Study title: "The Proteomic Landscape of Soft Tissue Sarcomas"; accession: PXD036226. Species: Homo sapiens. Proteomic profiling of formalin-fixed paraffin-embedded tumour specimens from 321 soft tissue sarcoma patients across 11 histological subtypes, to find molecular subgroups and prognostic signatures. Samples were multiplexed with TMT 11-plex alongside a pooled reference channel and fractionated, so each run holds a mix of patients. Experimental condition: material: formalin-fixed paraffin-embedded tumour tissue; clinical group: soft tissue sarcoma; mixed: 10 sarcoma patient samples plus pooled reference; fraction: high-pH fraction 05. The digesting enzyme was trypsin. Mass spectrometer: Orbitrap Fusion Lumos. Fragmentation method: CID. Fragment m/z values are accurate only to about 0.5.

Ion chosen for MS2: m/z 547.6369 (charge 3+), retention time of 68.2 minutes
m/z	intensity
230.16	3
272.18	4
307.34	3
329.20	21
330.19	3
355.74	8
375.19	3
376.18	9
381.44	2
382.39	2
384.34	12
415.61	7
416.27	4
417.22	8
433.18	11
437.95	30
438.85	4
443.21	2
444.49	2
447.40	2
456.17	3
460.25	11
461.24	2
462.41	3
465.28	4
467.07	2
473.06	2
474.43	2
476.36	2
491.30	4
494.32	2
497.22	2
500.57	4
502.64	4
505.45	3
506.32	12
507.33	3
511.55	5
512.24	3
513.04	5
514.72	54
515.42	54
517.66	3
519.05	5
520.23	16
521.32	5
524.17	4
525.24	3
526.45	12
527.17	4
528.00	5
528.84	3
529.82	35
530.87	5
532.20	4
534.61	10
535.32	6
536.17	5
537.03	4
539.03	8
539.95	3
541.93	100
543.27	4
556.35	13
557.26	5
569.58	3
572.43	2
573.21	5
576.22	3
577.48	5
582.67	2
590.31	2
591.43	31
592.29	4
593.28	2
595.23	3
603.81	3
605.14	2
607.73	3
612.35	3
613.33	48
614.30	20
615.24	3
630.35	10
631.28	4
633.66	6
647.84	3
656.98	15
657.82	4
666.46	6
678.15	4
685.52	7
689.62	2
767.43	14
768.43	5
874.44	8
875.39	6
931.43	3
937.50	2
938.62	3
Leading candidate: (+229.16)-GVGLGPGPM(+15.99)GLMGPR
ID confidence: 0.99
Modified residues: a TMT 6/10/11-plex tag on the N-terminus and oxidation on M9; Theoretical neutral mass: 1639.8741 Da; Explained intensity: 52%; Backbone bonds with an ion: 9 of 14; Order not shown by the fragments: G1-L4, G10-L11, P14-R15
Annotated peaks: y2 = 272.18, y3 = 329.20, b7++ = 384.34, b8++ = 433.18, y8++ = 437.95, y4 = 460.25, y4 13C = 461.24, b9++ = 506.32, y10++ = 514.72, precursor-H2O+++ = 541.93, b4 = 556.35, b4 13C = 557.26, b11++ = 591.43, b5 = 613.33, b5 13C = 614.30, y6 = 630.35, y6 13C = 631.28, b12++ = 656.98, b7 = 767.43, b7 13C = 768.43, y8 = 874.44, y9 = 931.43